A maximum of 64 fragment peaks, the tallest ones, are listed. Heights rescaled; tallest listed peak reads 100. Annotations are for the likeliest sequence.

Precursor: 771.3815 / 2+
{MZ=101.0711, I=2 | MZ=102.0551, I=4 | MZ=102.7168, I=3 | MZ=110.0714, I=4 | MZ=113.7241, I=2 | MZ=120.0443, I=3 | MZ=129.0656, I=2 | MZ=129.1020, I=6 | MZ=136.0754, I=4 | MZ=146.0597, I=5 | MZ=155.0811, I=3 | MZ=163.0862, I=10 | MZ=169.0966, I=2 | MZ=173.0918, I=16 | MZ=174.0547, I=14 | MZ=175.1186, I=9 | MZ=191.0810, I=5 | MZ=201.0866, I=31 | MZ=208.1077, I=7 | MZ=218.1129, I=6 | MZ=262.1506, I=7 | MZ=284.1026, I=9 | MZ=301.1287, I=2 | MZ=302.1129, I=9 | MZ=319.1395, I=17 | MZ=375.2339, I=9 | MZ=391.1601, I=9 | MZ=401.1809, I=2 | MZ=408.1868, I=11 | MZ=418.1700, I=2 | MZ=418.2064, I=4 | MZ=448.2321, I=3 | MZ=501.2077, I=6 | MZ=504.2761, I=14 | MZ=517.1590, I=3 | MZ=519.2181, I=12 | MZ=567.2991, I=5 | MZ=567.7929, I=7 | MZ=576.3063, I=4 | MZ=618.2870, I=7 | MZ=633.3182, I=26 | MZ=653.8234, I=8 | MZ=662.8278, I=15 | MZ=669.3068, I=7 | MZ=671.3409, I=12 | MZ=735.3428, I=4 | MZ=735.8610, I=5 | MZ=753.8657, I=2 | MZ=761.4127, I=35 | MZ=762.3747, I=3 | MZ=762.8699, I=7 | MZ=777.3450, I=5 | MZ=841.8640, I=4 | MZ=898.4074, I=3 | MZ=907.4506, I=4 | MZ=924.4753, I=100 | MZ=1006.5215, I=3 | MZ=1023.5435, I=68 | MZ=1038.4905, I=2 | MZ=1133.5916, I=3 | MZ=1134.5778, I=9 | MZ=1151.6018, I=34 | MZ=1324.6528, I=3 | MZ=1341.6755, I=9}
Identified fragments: 101.0711 = immonium Q; 102.0551 = immonium E; 136.0754 = immonium Y; 173.0918 = a2; 175.1186 = y1; 201.0866 = b2; 262.1506 = y2; 319.1395 = int W[+3.9949]Q; 375.2339 = y3; 391.1601 = b3; 418.2064 = int W[+3.9949]QV; 501.2077 = b4-H2O; 504.2761 = y4; 519.2181 = b4; 567.2991 = y9-H2O(2+); 567.7929 = y9-NH3(2+); 576.3063 = y9(2+); 618.2870 = b5; 633.3182 = y5; 662.8278 = y10-NH3(2+); 671.3409 = y10(2+); 735.8610 = y11(2+); 761.4127 = y6; 762.3747 = prec-H2O(2+); 762.8699 = prec-NH3(2+); 907.4506 = y7-NH3; 924.4753 = y7; 1006.5215 = y8-NH3; 1023.5435 = y8; 1038.4905 = b8; 1133.5916 = y9-H2O; 1134.5778 = y9-NH3; 1151.6018 = y9; 1324.6528 = y10-NH3; 1341.6755 = y10
Proposed sequence: AEW[+3.9949]QVYKEEISR (90%)
Mods: oxidation to kynurenine on W3 | Intensity explained: 77% | Bonds covered: 11 of 11 | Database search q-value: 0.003 | Protein match: Transcription factor A, mitochondrial (TFAM, Q00059) | Protein positions: 105-116

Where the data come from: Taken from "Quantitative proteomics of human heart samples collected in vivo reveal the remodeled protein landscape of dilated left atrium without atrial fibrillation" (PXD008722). The sample comes from Homo sapiens. Deep label-free proteomics of cardiac biopsies taken during mitral valve surgery from patients with mitral valve regurgitation and dilated left atrium but no atrial fibrillation, comparing right atrium, left atrium and left ventricle. These runs cover only right atrial biopsies from three individuals, each pre-fractionated into 12 high-pH fractions. Recorded for this sample: material: right atrium biopsy; clinical group: mitral valve regurgitation; fraction: 3. The digest was prepared with trypsin. The measurements used Q Exactive as the mass spectrometer and HCD for fragmentation.